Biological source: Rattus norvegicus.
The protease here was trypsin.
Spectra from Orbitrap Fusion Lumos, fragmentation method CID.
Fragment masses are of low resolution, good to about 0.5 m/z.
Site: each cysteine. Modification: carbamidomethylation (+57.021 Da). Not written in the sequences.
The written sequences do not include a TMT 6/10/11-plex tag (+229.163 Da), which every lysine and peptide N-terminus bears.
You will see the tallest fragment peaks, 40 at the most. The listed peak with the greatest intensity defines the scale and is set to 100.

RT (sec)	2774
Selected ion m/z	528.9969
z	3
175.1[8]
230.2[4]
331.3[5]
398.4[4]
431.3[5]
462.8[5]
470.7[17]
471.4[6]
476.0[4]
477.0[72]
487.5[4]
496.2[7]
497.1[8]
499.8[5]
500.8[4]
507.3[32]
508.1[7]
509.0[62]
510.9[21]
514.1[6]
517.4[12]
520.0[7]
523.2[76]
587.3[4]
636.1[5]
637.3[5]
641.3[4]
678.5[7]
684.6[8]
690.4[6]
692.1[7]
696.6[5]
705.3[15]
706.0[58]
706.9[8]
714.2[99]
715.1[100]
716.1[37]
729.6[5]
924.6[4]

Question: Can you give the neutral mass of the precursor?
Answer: Take the m/z, subtract 1.00728, multiply what remains by 3, and you get 1583.969 Da.

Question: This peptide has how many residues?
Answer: 7 residues in total.

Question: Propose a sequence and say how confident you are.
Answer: KHAEKER - 99%

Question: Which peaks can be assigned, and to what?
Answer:
175.1	y1
331.3	y3(2+)
398.4	b3(2+)
431.3	y5(2+)
462.8	b4(2+)
499.8	y6(2+)
523.2	prec-H2O(3+)
587.3	b1
706.0	b6(2+)
924.6	b4

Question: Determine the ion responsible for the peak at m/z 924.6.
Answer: It is b4 at m/z 924.6: the first 4 residues (KHAE), charge 1+.

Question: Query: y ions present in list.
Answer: y1, y3, y5 and y6.

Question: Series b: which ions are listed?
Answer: b1, b3, b4 and b6.

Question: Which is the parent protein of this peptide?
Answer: Band 4.1-like protein 5 (Epb41l5, Q5FVG2), residues 16 to 22 (not unique: other genes encoding it, 1).